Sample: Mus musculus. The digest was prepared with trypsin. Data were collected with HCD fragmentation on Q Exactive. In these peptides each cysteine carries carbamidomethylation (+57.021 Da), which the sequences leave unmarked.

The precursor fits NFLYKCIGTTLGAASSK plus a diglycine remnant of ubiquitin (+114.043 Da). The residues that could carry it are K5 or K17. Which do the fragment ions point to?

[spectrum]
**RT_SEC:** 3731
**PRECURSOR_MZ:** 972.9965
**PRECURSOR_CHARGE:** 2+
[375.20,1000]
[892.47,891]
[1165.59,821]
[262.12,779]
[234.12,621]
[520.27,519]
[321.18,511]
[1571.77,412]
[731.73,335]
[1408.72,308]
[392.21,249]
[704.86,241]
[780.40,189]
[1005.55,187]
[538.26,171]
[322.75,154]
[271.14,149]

With the modification at K5, the peptide reads NFLYK[GG]CIGTTLGAASSK. Compatible with y6 at 520.27, y10 at 892.47 and y12 at 1165.59: K5. Not compatible: K17.

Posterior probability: 99%
Explained peaks:
- 234.12: a2
- 262.12: b2
- 321.18: y3
- 375.20: b3
- 392.21: y4
- 520.27: y6
- 780.40: b5
- 892.47: y10
- 1005.55: y11
- 1165.59: y12